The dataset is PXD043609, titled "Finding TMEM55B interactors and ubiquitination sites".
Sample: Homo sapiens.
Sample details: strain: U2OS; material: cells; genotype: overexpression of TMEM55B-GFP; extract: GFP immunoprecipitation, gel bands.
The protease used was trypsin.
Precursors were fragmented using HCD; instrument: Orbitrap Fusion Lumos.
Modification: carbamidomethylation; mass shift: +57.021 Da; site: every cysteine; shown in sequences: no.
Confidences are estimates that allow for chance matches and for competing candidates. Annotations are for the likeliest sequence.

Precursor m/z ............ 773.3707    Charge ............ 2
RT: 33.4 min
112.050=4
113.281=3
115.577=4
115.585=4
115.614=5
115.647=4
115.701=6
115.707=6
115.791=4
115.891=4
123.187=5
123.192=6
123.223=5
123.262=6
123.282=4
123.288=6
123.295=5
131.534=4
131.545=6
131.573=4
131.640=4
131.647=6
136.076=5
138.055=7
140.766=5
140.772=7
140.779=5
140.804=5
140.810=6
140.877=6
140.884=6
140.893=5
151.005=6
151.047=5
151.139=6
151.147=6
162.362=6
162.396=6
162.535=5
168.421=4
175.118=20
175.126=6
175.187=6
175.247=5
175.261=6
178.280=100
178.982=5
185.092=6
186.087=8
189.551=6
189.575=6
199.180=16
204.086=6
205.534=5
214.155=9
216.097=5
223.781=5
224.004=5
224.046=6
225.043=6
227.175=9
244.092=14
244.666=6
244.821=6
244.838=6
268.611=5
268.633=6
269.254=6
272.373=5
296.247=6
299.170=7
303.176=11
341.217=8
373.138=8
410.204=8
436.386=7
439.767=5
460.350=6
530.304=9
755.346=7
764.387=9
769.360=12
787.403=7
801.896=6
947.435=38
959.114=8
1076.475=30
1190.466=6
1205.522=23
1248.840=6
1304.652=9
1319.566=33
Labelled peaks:
* 175.118 = y1 +R
* 303.176 = y2 +Q
* 530.304 = y4 +NL
* 787.403 = y6 +EQ
* 947.435 = y7 +C
* 1076.475 = y8 +E
* 1205.522 = y9 +E
* 1319.566 = y10 +N
* 227.175 = b2 +LL
* 341.217 = b3 +N
* 199.180 = a2
Best hit: LLNEECEQNLQR
Posterior probability: 0.99
Not ruled out: none in contention
Modifications: only the fixed ones
Formula: C62H104N20O24S
Theoretical neutral mass: 1544.7253 Da
Error: +1.0 ppm
Species: Homo sapiens
Order not shown by the fragments: E7-Q8, N9-L10